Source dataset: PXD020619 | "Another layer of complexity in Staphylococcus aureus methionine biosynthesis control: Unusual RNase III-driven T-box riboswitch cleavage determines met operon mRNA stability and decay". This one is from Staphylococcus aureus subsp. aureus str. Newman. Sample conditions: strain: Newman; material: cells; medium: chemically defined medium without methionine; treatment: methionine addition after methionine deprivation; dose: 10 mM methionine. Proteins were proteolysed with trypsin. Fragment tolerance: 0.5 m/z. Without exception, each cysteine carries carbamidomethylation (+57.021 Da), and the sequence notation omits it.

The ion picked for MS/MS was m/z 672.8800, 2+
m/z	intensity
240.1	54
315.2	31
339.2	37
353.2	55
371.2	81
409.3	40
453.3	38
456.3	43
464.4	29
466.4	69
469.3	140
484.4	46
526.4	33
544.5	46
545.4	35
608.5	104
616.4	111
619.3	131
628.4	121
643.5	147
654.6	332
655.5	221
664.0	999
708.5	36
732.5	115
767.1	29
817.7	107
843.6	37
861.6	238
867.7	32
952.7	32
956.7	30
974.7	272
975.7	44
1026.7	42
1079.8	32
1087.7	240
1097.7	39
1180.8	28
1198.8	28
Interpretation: EKIIEIYHATK (confidence 99%)
Elemental formula: C62H101N15O18
Calculated monoisotopic mass: 1343.7449 Da
Precursor mass error: +0.4 ppm
Bond coverage: 9 of 10
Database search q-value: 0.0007
From protein: 5-methyltetrahydrofolate-homocysteine methyltransferase (metH, A0A0H3KAS5)
Peak assignments: 240.1 b2-H2O | 353.2 b3-H2O | 371.2 b3 | 456.3 y4 | 466.4 b4-H2O | 484.4 b4 | 544.5 y9²⁺ | 608.5 y10²⁺ | 619.3 y5 | 664.0 precursor-H2O²⁺ | 708.5 b6-H2O | 732.5 y6 | 843.6 y7-H2O | 861.6 y7 | 956.7 y8-H2O | 974.7 y8 | 975.7 y8 13C | 1026.7 b8 | 1087.7 y9 | 1097.7 b9 | 1180.8 b10-H2O